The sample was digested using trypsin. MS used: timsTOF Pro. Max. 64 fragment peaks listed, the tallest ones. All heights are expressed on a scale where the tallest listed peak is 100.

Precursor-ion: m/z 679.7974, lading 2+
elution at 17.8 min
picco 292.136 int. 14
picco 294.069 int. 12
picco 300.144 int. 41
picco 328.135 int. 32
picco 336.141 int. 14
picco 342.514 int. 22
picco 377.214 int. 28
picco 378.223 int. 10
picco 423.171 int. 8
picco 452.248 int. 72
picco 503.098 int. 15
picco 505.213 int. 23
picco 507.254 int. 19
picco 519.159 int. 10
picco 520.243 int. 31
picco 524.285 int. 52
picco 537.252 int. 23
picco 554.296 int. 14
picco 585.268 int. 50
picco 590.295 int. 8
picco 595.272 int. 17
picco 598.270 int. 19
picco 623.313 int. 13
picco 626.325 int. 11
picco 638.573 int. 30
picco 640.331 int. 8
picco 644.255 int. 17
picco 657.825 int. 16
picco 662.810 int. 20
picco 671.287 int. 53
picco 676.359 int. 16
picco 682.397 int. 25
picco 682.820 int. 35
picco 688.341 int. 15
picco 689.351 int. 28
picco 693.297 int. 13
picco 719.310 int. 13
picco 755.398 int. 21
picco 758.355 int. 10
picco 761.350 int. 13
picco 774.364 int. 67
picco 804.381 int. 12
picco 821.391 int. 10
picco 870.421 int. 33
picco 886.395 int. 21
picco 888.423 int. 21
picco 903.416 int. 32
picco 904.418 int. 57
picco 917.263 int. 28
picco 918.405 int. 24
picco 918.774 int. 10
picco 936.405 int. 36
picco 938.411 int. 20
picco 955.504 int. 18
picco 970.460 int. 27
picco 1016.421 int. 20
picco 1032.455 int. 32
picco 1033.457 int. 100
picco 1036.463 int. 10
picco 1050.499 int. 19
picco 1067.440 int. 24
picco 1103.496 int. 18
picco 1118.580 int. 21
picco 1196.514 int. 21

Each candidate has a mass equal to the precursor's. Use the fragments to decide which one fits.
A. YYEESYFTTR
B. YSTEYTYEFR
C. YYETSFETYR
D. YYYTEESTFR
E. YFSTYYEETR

Answer A: YYEESYFTTR.

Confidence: very high, 99%
Fragment assignments: y6 774.364; precursor-NH3++ 671.287; y4 524.285; y7 903.416; y8 1032.455; y3 377.214; y7-NH3 886.395; y4-NH3 507.254; y9++ 598.270